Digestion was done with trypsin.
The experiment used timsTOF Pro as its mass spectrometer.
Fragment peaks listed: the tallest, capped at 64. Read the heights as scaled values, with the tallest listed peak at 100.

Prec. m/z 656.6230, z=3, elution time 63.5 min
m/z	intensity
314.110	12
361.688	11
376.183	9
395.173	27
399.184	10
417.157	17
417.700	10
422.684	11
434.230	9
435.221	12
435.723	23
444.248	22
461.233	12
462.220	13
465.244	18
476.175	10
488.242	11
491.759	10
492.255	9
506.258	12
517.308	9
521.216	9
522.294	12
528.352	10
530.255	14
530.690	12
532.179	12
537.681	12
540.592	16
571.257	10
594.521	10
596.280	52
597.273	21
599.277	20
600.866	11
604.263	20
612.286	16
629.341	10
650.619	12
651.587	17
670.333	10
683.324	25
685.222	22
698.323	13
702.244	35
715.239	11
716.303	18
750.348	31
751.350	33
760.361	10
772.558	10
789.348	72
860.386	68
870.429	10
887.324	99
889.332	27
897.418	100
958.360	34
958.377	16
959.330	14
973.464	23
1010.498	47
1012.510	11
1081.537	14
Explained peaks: y2 314.11 | y7-H3PO4(2+) 395.17 | y4-H3PO4 444.25 | b4 465.24 | b5 596.28 | y5-H3PO4 604.26 | precursor-H2O(3+) 650.62 | y5-NH3 685.22 | y5 702.24 | b7 750.35 | y7-H3PO4 789.35 | y8-H3PO4 860.39 | y7 887.32 | b8 897.42 | y8 958.36 | y9-H3PO4 973.46 | b9 1010.50 | b10 1081.54
Candidate: DVLHMPGFLAGQC(cam)DLS(ph)K
Match confidence: 95%
Modified residues: carbamidomethylation on C13 and phosphorylation on S16 | Calculated monoisotopic mass: 1966.8682 Da | Error: -10.7 ppm | Share of listed intensity explained: 53% | Bond coverage: 8 of 16 | Measured neutral mass: 1966.847 Da